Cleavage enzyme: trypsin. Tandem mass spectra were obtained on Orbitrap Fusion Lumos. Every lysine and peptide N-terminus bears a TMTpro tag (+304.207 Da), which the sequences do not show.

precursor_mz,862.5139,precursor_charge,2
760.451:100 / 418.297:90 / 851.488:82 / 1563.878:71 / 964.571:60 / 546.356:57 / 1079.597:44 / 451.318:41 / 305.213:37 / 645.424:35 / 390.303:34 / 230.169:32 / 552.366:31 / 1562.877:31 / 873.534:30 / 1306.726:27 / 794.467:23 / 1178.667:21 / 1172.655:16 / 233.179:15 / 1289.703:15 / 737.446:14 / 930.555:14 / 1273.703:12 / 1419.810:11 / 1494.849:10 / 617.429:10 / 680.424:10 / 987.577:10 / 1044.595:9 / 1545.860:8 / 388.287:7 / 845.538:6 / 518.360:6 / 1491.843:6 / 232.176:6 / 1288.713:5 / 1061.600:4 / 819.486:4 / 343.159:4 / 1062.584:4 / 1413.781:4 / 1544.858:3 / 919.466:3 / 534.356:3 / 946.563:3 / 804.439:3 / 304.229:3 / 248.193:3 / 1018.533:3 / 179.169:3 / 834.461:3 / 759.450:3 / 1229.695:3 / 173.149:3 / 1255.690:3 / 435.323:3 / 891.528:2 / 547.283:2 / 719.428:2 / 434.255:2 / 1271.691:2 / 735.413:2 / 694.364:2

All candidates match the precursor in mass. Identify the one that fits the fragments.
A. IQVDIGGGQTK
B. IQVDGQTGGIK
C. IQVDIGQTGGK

A (IQVDIGGGQTK).

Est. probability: 99%
Labelled peaks: 451.318 y1; 552.366 y2; 680.424 y3; 737.446 y4; 794.467 y5; 851.488 y6; 964.571 y7; 1079.597 y8; 1178.667 y9; 1306.726 y10; 418.297 b1; 546.356 b2; 645.424 b3; 760.451 b4; 873.534 b5; 930.555 b6; 987.577 b7; 1044.595 b8; 1172.655 b9; 1273.703 b10; 534.356 y2-H2O; 719.428 y4-H2O; 834.461 y6-NH3; 946.563 y7-H2O; 1288.713 y10-H2O; 1289.703 y10-NH3; 1255.690 b10-H2O; 390.303 a1; 518.360 a2; 617.429 a3; 845.538 a5; 343.159 int. QVD; 305.213 intact tag